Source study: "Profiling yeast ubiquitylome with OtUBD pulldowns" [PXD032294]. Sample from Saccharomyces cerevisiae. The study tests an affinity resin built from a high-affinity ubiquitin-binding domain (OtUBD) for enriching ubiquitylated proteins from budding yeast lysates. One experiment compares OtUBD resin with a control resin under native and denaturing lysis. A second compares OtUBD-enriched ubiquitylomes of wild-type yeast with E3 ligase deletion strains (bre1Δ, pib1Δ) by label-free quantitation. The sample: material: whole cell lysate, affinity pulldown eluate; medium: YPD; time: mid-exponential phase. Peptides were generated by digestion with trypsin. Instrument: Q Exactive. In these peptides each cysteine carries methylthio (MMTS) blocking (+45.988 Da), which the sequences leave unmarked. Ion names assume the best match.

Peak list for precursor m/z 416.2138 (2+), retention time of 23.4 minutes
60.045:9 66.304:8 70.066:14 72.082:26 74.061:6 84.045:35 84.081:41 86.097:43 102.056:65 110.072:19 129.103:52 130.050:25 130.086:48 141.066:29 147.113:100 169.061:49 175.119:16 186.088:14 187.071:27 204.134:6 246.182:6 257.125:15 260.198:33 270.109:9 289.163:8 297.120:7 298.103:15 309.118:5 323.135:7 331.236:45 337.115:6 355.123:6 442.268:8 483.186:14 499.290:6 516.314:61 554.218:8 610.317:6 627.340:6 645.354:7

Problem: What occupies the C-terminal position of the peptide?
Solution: K (lysine).

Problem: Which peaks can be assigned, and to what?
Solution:
y1: 147.113
y2: 260.198
y3: 331.236
y5: 516.314
y6: 645.354
b2: 187.071
y1-H2O: 129.103
y1-NH3: 130.086
y4-NH3: 442.268
y5-NH3: 499.290
y6-H2O: 627.340
b2-H2O: 169.061
b3-H2O: 298.103
b4-H2O: 355.123
b5-H2O: 483.186
b6-H2O: 554.218
a1: 102.056
GQ internal: 186.088
GQA internal: 257.125
immonium E-H2O: 84.045
immonium K-NH3: 84.081
immonium L/I: 86.097

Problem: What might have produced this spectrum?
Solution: EGEGQALK
How sure: confident, 99%

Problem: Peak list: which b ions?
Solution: b2.

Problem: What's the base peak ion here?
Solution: The peak at m/z 147.113 is the ion y1, which here means the last residue (K), charge 1+.

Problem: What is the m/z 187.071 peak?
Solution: The peak at m/z 187.071 is b2: the first 2 residues (EG), charge 1+.